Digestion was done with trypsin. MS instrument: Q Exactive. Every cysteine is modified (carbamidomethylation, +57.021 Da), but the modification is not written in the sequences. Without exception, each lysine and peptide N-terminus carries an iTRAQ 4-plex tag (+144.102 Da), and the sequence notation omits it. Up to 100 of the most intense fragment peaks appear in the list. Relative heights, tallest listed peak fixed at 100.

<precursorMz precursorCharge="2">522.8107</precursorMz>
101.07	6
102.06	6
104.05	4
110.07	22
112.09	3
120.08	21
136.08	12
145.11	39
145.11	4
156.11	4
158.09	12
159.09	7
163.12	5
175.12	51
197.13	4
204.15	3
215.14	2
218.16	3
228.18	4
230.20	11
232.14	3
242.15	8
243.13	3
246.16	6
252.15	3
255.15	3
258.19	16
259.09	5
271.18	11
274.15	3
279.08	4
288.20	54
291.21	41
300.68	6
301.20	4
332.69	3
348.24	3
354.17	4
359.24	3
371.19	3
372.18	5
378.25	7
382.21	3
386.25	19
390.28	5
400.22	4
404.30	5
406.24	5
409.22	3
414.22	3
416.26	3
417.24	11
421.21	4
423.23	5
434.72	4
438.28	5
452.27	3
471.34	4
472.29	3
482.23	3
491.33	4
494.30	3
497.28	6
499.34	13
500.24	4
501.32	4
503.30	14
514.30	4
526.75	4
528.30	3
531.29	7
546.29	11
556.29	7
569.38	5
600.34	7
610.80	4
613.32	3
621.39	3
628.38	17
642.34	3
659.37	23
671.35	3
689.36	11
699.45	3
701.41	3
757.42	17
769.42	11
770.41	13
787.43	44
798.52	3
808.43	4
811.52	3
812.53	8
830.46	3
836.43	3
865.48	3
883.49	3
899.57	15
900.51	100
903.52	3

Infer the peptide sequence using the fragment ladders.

The precursor's neutral mass is 1043.607 Da, given m/z 522.8107 and charge 2+.

Series: y; read from: C-terminus; start: water plus a proton (19.018):
y1 175.12: +156.10 = R
y2 288.20: +113.08 = L/I
y3 417.24: +129.04 = E
y4 546.29: +129.05 = E
y5 659.37: +113.08 = L/I
y6 787.43: +128.06 = Q
Spacing between the final y ion and MH+: 257.18 = L/I with the terminal +144.10

b ions in order from the N-terminus, measured from a proton (1.007):
b1 258.19: +257.18 = L/I with the terminal +144.10
b2 386.25: +128.06 = Q
b3 499.34: +113.09 = L/I
b4 628.38: +129.04 = E
b5 757.42: +129.04 = E
From the final b ion to the full peptide (MH+, water subtracted): 269.18 = a mass that would fit L/I + R

Record: peptide LQLEELR, matched; mass 1043.610 Da, calculated. The steps do not tell L from I, so the letters chosen there are not shown by the ladders.

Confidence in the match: very high, 99%
What each peak is: Q immonium = 101.07, E immonium = 102.06, R-17 immonium = 112.09, whole tag = 145.11, y1-17 = 158.09, y1 = 175.12, a1 = 230.20, b1 = 258.19, y2-17 = 271.18, y2 = 288.20, internal LEE-18 = 354.17, internal QLE = 371.19, internal LEE = 372.18, b2 = 386.25, y3-17 = 400.22, y3 = 417.24, a3 = 471.34, b3 = 499.34, internal QLEE = 500.24, precursor-17^2 = 514.30, y4 = 546.29, b4 = 628.38, y5-17 = 642.34, y5 = 659.37, b5 = 757.42, y6-18 = 769.42, y6-17 = 770.41, y6 = 787.43